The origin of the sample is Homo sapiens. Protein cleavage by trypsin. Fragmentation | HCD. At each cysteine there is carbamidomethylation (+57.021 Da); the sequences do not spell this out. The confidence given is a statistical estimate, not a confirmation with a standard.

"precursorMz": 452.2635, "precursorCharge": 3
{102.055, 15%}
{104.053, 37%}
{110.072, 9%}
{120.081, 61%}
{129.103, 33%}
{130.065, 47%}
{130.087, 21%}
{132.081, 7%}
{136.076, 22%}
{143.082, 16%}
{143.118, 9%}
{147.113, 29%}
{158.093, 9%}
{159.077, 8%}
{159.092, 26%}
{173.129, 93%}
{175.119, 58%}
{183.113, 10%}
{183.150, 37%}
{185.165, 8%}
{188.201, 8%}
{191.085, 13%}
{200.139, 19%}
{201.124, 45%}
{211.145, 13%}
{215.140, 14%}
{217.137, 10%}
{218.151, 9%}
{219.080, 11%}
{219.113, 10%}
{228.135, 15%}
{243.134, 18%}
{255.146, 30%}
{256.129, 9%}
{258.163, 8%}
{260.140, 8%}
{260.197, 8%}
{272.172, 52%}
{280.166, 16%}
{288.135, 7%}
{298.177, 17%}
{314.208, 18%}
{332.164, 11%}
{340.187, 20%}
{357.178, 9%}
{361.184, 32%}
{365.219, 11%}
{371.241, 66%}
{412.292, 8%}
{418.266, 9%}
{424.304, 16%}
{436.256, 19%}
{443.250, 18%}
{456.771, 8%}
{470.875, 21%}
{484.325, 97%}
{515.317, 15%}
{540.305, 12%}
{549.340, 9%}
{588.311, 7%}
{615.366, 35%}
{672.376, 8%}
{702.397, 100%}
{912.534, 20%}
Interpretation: SLIEPISMIVPR 0.99
PTMs: none
Molecular formula: C61H107N15O17S
Calculated monoisotopic mass: 1353.7690 Da
Cleavages seen: 10 of 11
Organism: Homo sapiens
Residues the ladder does not order: S1-L2
Identified fragments:
{102.055, 15%} <imm E>
{104.053, 37%} <imm M>
{110.072, 9%} <unassigned>
{120.081, 61%} <unassigned>
{129.103, 33%} <unassigned>
{130.065, 47%} <unassigned>
{130.087, 21%} <unassigned>
{132.081, 7%} <unassigned>
{136.076, 22%} <unassigned>
{143.082, 16%} <unassigned>
{143.118, 9%} <unassigned>
{147.113, 29%} <unassigned>
{158.093, 9%} <y1-NH3>
{159.077, 8%} <unassigned>
{159.092, 26%} <unassigned>
{173.129, 93%} <a2>
{175.119, 58%} <y1>
{183.113, 10%} <b2-H2O>
{183.150, 37%} <internal PI-CO>
{185.165, 8%} <unassigned>
{188.201, 8%} <unassigned>
{191.085, 13%} <internal SM-CO>
{200.139, 19%} <unassigned>
{201.124, 45%} <b2>
{211.145, 13%} <internal PI>
{215.140, 14%} <internal IE-CO>
{217.137, 10%} <unassigned>
{218.151, 9%} <unassigned>
{219.080, 11%} <internal SM>
{219.113, 10%} <unassigned>
{228.135, 15%} <unassigned>
{243.134, 18%} <internal IE>
{255.146, 30%} <y2-NH3>
{256.129, 9%} <unassigned>
{258.163, 8%} <unassigned>
{260.140, 8%} <unassigned>
{260.197, 8%} <unassigned>
{272.172, 52%} <y2>
{280.166, 16%} <internal PIS-H2O>
{288.135, 7%} <unassigned>
{298.177, 17%} <internal PIS>
{314.208, 18%} <b3>
{332.164, 11%} <internal ISM>
{340.187, 20%} <internal IEP>
{357.178, 9%} <unassigned>
{361.184, 32%} <unassigned>
{365.219, 11%} <unassigned>
{371.241, 66%} <y3>
{412.292, 8%} <unassigned>
{418.266, 9%} <unassigned>
{424.304, 16%} <unassigned>
{436.256, 19%} <unassigned>
{443.250, 18%} <b4>
{456.771, 8%} <y8^2>
{470.875, 21%} <unassigned>
{484.325, 97%} <y4>
{515.317, 15%} <unassigned>
{540.305, 12%} <b5>
{549.340, 9%} <unassigned>
{588.311, 7%} <unassigned>
{615.366, 35%} <y5>
{672.376, 8%} <unassigned>
{702.397, 100%} <y6>
{912.534, 20%} <y8>